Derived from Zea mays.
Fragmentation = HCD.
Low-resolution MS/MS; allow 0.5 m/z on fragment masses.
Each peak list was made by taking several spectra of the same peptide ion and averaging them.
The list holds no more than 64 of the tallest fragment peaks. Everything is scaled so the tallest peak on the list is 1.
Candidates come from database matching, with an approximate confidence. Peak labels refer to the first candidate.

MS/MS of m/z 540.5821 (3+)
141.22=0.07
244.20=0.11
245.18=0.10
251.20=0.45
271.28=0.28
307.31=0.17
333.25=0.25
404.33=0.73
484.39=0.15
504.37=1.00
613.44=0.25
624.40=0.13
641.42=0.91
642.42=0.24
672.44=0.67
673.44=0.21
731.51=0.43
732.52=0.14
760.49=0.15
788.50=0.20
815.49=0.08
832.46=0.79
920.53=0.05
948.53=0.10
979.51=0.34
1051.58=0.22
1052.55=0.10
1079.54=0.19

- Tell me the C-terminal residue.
  Arginine, symbol R.

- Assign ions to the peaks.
  m/z 333.25: y(3)
m/z 404.33: y(4)
m/z 271.28: y(5) 2+
m/z 672.44: y(6)
m/z 832.46: y(7)
m/z 979.51: y(8)
m/z 504.37: b(4)
m/z 641.42: b(5)
m/z 788.50: b(6)
m/z 948.53: b(7)
m/z 1079.54: b(8)
m/z 244.20: y(2)-H2O
m/z 815.49: y(7)-NH3
m/z 624.40: b(5)-NH3
m/z 613.44: a(5)
m/z 760.49: a(6)
m/z 920.53: a(7)
m/z 1051.58: a(8)
m/z 642.42: b(5) M+1
m/z 673.44: y(6) M+1

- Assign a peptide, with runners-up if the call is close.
  RAFEHFC(+57.02)MHAASR
Chance of being right: 99%

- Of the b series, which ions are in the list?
  b4, b5, b6, b7 and b8.

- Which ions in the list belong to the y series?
  y3, y4, y5, y6, y7 and y8.

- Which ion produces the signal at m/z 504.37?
  The peak at m/z 504.37 is the ion b(4), which here means the first 4 residues (RAFE), charge 1+.